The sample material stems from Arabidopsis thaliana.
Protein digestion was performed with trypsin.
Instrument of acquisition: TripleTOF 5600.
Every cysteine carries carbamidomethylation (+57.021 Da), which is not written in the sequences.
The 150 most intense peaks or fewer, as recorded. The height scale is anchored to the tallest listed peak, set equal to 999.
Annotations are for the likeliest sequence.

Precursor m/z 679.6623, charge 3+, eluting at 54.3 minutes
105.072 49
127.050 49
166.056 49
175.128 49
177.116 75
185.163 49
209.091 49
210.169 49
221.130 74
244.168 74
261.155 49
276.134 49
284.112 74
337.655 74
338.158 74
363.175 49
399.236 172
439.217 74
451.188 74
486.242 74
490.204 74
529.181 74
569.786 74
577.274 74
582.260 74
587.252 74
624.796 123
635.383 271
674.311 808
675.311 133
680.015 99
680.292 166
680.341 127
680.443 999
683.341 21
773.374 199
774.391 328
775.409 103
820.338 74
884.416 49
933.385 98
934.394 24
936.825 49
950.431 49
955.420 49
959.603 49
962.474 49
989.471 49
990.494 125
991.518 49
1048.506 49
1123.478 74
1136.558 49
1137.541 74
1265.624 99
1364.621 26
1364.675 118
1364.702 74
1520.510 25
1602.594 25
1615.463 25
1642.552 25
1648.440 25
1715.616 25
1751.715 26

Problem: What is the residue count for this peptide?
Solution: A total of 18 residues.

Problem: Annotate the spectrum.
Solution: 261.155 is y2; 276.134 is internal FQ; 337.655 is y6²⁺; 399.236 is b3; 439.217 is b4-NH3; 486.242 is b9-H2O²⁺; 577.274 is y5; 674.311 is y6; 675.311 is y6 iso1; 773.374 is y7; 774.391 is b7; 884.416 is y16²⁺; 989.471 is b9; 1048.506 is y9; 1136.558 is b10

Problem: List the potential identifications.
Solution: RIEGFGNTNFQVPSNDNK - 99%

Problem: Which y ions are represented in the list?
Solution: y2, y5, y6, y7, y9 and y16.

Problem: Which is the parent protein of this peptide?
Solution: Protein MODIFIED TRANSPORT TO THE VACUOLE 1 (MTV1, Q9C5H4), residues 147 to 164; it is shared, with other genes numbering 1.

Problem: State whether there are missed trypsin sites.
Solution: Uncut after R1; total 1.

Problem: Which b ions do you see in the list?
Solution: b3, b7, b9 and b10.